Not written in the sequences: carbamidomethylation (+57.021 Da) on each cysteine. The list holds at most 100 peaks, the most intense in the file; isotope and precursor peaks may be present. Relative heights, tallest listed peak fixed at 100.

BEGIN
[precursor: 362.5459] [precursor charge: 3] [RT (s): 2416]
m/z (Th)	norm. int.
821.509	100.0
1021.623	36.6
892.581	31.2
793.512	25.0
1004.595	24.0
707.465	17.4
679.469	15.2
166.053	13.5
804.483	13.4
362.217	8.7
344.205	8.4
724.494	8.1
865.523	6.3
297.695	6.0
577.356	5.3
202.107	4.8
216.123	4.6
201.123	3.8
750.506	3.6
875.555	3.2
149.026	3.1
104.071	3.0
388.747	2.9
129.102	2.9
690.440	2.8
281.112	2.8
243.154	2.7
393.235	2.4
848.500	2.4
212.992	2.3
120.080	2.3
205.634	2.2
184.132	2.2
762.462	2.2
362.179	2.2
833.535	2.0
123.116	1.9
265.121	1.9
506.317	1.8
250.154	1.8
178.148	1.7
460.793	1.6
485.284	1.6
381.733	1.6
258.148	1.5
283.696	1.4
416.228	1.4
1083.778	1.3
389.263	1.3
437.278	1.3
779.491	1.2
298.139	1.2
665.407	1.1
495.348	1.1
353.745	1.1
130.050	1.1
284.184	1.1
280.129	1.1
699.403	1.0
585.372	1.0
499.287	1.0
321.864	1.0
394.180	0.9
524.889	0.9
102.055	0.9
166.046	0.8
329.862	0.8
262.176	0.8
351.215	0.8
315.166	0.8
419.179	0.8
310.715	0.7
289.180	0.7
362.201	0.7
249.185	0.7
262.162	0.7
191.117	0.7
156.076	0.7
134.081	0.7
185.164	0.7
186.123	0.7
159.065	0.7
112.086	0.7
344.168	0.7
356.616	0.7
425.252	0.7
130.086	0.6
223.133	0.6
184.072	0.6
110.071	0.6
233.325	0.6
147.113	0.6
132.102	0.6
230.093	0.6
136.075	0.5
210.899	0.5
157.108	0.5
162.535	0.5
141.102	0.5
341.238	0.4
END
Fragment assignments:
ion	m/z
y1	166.05
y2	265.12
b3^2+	205.63
b4^2+	262.18
b5^2+	297.70
b6	707.47
b7	821.51
b8^2+	460.79
y1-CH4SO	102.06
y2-CH4SO	201.12
y3-CH4SO	315.17
y5-CH4SO	499.29
y8-CH4SO	865.52
b3-NH3	393.24
b4-NH3	506.32
b5-NH3	577.36
b5-NH3^2+	289.18
b6-NH3	690.44
b7-NH3	804.48
a6	679.47
a7	793.51
int(PRLALN)	665.41
immonium R-NH3	112.09
Assignment: RPRLALNVM[Oxidation]
How sure: confident, 99%
Also possible: none
Theoretical neutral mass: 1084.6175 Da; Precursor mass error: -1.5 ppm; Share of listed intensity explained: 51%; Backbone bonds with an ion: 6 of 8; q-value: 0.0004; Protein: Lipid scramblase CLPTM1L (CLPTM1L, Q96KA5); Residues: 171-179; Protein's organism: Homo sapiens; Measured neutral mass: 1084.616 Da; Stretches of unproven order: R1-R3

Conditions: Sample: Homo sapiens. Protease treatment was omitted before the peptides were measured. Instrument = Orbitrap Fusion Lumos.